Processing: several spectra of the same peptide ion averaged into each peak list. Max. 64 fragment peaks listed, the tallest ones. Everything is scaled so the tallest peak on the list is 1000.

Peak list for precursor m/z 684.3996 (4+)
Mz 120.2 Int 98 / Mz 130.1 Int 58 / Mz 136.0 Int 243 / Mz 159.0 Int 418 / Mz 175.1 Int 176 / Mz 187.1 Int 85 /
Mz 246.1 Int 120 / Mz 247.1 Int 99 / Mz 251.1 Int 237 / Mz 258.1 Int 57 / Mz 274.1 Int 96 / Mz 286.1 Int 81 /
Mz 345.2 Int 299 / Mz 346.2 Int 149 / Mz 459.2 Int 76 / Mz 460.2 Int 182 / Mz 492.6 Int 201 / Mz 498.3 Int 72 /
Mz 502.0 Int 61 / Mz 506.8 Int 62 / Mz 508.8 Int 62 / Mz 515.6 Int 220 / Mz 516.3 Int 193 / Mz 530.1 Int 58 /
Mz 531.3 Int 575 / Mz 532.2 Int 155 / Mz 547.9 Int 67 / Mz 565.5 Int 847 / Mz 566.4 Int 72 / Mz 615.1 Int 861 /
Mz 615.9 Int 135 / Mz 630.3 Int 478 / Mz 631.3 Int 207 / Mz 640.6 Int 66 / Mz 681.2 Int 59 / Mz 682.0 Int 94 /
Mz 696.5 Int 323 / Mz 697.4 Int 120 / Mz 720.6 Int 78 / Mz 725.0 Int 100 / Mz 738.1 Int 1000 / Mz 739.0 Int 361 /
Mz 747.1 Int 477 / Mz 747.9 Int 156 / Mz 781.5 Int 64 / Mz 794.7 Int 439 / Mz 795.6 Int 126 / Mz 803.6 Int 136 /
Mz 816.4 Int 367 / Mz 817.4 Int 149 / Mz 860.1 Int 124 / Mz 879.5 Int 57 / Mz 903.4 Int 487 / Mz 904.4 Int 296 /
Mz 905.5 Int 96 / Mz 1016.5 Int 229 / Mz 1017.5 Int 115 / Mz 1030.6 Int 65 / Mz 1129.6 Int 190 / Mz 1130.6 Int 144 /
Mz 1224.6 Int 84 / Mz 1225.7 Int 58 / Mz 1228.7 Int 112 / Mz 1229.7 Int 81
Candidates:
  LHGVGRPVTLVVYTLLLSWVADVAR: near certain
Mods: none
Intensity explained: 76%
Labelled peaks: 175.1: y1, 246.1: y2, 345.2: y3, 460.2: y4, 531.3: y5, 630.3: y6, 903.4: y8, 1016.5: y9, 508.8: y9^2, 1129.6: y10, 251.1: b2, 459.2: b9^2, 1030.6: b10, 516.3: b10^2, 1228.7: b12, 615.1: b12^2, 696.5: b13^2, 747.1: b14^2, 498.3: b14^3, 860.1: b16^2, 1224.6: y11-H2O, 738.1: b14-H2O^2, 565.5: b11^2 or y10^2, 794.7: b15-H2O^2 or y14-H2O^2, 803.6: y14^2 or b15^2, 816.4: y7 or b8, 136.0: imm(Y), 159.0: imm(W), 532.2: y5 13C, 631.3: y6 13C, 904.4: y8 13C, 1017.5: y9 13C, 1130.6: y10 13C, 1229.7: b12 13C

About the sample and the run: The sample originates from Zea mays. Fragmentation was carried out by HCD. Fragment masses are of low resolution, good to about 0.5 m/z.